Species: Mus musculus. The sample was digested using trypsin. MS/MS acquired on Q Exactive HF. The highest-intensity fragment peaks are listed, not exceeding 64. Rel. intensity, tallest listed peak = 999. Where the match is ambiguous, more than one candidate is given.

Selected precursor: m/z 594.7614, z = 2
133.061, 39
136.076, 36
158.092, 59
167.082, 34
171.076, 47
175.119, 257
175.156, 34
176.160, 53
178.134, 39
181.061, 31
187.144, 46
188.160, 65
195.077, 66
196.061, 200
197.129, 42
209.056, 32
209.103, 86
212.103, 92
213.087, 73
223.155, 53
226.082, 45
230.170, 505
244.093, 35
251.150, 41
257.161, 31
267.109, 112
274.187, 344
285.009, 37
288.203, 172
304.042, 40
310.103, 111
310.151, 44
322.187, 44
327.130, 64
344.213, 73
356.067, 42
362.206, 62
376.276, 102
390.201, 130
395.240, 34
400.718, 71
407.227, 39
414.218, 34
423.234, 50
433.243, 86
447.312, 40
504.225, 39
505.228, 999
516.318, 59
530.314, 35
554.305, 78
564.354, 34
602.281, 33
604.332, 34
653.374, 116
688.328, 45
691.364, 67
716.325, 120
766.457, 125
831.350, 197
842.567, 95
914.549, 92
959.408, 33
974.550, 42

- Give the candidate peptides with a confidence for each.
  (tmt)-C(cam)DPNDQNP
Confidence in the match: confident

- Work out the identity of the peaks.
  212.103 y2-H2O, 213.087 y2-NH3, 230.170 intact tag, 327.130 internal-DPN, 362.206 a1, 390.201 b1, 505.228 b2, 602.281 b3, 688.328 a4, 716.325 b4, 831.350 b5, 959.408 b6

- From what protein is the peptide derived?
  Sorbitol dehydrogenase (Sord, Q64442), residues 350 to 357.

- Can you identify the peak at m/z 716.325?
  It is b4 at m/z 716.325: the first 4 residues (CDPN), charge 1+.

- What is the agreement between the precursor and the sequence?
  The calculated m/z is 594.7613, so the error is +0.2 ppm.